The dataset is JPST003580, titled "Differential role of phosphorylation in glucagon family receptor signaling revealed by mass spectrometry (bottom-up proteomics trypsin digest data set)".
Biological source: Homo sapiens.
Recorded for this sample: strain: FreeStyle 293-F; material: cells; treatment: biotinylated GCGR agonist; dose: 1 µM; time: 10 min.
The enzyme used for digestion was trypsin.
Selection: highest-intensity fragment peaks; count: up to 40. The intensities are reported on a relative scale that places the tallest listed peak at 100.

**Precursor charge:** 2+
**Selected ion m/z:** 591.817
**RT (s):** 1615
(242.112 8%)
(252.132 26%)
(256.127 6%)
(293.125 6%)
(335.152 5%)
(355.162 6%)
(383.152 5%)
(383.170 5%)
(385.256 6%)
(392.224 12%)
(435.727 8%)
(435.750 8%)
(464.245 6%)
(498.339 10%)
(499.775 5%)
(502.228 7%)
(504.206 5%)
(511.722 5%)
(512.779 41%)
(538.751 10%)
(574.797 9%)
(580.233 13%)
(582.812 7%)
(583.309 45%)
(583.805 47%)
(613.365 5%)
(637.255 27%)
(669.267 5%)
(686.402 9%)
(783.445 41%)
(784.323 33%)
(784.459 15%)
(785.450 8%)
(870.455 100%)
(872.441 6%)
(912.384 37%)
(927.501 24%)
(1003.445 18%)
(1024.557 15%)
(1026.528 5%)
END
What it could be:
* (cam)-TPGSPGNLQVR [0.80]
Precursor neutral mass: 1181.619 Da
What each peak is: 242.112 PGS internal, 256.127 b2, 392.224 y7^2, 435.750 y8^2, 464.245 y9^2, 512.779 y10^2, 582.812 prec-H2O^2, 583.309 prec-NH3^2, 686.402 y6, 783.445 y7, 927.501 y9, 1024.557 y10